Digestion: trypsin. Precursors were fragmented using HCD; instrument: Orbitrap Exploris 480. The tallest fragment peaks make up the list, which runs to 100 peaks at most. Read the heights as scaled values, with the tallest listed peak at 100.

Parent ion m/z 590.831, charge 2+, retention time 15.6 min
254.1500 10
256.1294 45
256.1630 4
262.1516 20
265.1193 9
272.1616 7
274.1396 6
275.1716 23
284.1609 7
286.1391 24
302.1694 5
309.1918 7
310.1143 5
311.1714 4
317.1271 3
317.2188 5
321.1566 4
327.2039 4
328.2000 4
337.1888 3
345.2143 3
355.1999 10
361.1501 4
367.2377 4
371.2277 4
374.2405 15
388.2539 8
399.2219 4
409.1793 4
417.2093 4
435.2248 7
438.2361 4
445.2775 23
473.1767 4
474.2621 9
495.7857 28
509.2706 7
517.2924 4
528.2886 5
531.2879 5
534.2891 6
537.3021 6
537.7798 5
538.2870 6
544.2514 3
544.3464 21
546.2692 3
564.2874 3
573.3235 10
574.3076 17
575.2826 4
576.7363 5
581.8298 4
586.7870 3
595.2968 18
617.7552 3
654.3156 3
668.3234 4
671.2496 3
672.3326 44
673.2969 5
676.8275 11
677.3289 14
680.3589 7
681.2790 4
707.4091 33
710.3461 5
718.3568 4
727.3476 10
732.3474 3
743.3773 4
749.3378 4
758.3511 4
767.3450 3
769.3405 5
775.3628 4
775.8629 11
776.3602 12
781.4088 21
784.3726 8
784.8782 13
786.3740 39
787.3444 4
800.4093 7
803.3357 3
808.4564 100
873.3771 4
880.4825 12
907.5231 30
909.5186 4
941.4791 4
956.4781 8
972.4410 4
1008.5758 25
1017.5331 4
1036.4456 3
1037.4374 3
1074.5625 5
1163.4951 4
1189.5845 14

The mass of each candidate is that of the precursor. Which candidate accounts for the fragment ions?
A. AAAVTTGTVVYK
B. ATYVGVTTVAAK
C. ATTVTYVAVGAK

Candidate C. b and y ions matched in the spectrum: 0 for A, 4 for B and 9 for C.

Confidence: confident, 99%
Fragment assignments: 808.4564: y8 | 256.1294: b3-H2O | 707.4091: y7 | 907.5231: y9 | 495.7857: y10-H2O²⁺ | 1008.5758: y10 | 445.2775: y5 | 275.1716: y3 | 544.3464: y6 | 374.2405: y4 | 355.1999: b4-H2O | 435.2248: internal-TYVA | 284.1609: internal-TTV-H2O | 274.1396: b3 | 302.1694: internal-TTV | 327.2039: internal-VAVG | 581.8298: precursor-H2O²⁺